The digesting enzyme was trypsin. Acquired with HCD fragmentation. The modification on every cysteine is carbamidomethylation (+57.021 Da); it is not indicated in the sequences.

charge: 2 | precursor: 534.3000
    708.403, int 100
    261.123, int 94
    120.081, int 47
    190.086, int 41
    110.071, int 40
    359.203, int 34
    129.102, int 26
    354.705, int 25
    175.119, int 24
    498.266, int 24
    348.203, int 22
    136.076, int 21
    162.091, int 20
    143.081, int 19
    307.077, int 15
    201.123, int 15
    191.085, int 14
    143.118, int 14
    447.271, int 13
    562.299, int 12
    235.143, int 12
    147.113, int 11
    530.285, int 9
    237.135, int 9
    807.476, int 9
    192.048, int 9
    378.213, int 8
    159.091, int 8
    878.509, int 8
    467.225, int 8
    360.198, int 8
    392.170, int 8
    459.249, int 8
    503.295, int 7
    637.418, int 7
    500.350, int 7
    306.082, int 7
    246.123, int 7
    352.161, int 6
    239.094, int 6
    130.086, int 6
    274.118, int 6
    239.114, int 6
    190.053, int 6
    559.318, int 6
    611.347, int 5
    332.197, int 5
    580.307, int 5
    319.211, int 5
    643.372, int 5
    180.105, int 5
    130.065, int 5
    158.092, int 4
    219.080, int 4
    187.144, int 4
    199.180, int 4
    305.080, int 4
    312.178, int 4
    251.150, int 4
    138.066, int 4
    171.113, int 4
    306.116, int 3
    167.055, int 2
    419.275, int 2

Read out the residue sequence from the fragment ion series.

Precursor record: m/z 534.3000 | charge 2+ | neutral mass 1066.585 Da.

y series, reading in from the C-terminus, initial value water plus a proton (19.018):
y1 147.113: +128.095 = K
y(n) 498.266: +351.153 = a gap, not read here
y(n) 611.347: +113.081 = L/I
y(n) 708.403: +97.056 = P
y(n) 807.476: +99.073 = V
y(n) 878.509: +71.033 = A
Mass difference, last y ion to MH+: 189.08 = F with the terminal +42.01

b series, N-terminal residue first, counted from a proton (1.007):
b1 190.086: +189.079 = F with the terminal +42.01
b2 261.123: +71.037 = A

Combined: (+42.01)-FAVPL[351.153 Da]K. These steps give only the mass of each gap. L = Leu or Ile.

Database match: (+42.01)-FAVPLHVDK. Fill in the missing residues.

HVD weighs 351.154, for the gap of 351.153.
Total: 1066.581 Da calculated, 1066.585 Da from the precursor.

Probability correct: 99%
Peak annotations:
y6: 708.403
b2: 261.123
immonium F: 120.081
b1: 190.086
immonium H: 110.071
y1-H2O: 129.102
y6²⁺: 354.705
y4: 498.266
internal PLH: 348.203
a1: 162.091
internal AV-CO: 143.118
internal VPLH: 447.271
internal PLHVD: 562.299
y1: 147.113
internal HV: 237.135
y7: 807.476
y8: 878.509
internal HVD: 352.161
y1-NH3: 130.086
y5: 611.347
a3: 332.197
internal LH: 251.150
internal AV: 171.113